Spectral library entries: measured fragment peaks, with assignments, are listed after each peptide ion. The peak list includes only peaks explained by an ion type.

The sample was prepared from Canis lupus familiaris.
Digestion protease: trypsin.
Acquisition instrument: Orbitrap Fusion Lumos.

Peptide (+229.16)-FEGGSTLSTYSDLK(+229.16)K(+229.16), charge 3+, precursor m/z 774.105
BEGIN PEAKS
136.0754, Intensität 129 imm(Y)
230.1701, Intensität 999 whole tag
349.2435, Intensität 141 a1
376.2757, Intensität 363 y1
377.2379, Intensität 98 b1
478.2860, Intensität 104 a2
506.2804, Intensität 127 b2
563.3071, Intensität 81 b3
700.4075, Intensität 115 y8++
707.3588, Intensität 92 b5
733.5347, Intensität 158 y2
768.0970, Intensität 99 p-H2O+++
808.4040, Intensität 150 b6
846.6188, Intensität 547 y3
908.0162, Intensität 99 y13++
921.4895, Intensität 121 b7
1008.5225, Intensität 130 b8
1048.6791, Intensität 104 y5
1474.6941, Intensität 180 b12
1945.0459, Intensität 80 b14
END PEAKS
Assignment confidence: 99%

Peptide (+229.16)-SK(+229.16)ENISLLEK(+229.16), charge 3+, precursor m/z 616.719
BEGIN PEAKS
230.1699, Intensität 999 whole tag
317.2027, Intensität 134 b1
337.7337, Intensität 69 b2++
376.2759, Intensität 731 y1
505.3186, Intensität 593 y2
606.8725, Intensität 93 b7-H2O++
731.4872, Intensität 204 y4
803.5031, Intensität 206 b3
818.5203, Intensität 490 y5
917.5460, Intensität 726 b4
931.6093, Intensität 71 y6
1002.6344, Intensität 559 a5
1030.6316, Intensität 357 b5
1045.6445, Intensität 102 y7
1099.6548, Intensität 217 b6-H2O
1117.6626, Intensität 830 b6
1202.7560, Intensität 185 a7
1230.7455, Intensität 418 b7
1343.8369, Intensität 98 b8
END PEAKS
Assignment confidence: 99%

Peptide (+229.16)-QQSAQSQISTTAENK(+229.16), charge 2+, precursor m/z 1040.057
BEGIN PEAKS
230.1699, Intensität 999 whole tag
330.2334, Intensität 151 a1
358.2282, Intensität 312 b1
376.2755, Intensität 179 y1
486.2867, Intensität 290 b2
490.3190, Intensität 428 y2
573.3146, Intensität 292 b3
616.3592, Intensität 139 a4
644.3574, Intensität 332 b4
690.3983, Intensität 253 y4
772.4153, Intensität 340 b5
791.4472, Intensität 349 y5
859.4466, Intensität 141 b6
892.4926, Intensität 271 y6
979.5302, Intensität 517 y7
987.5035, Intensität 312 b7
1031.0439, Intensität 187 p-H2O++
1031.5442, Intensität 487 p-NH3++
1100.5929, Intensität 274 b8
1307.7064, Intensität 284 y10
END PEAKS
Assignment confidence: 99%

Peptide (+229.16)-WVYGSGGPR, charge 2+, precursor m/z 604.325
BEGIN PEAKS
136.0755, Intensität 92 imm(Y)
175.1187, Intensität 100 y1
230.1700, Intensität 999 whole tag
255.1446, Intensität 309 y2-NH3
388.2548, Intensität 140 a1
416.2500, Intensität 299 b1
515.3178, Intensität 213 b2
530.2679, Intensität 97 y6
693.3289, Intensität 166 y7
735.3951, Intensität 103 b4
792.4006, Intensität 296 y8
936.4775, Intensität 304 b7
END PEAKS
Assignment confidence: 99%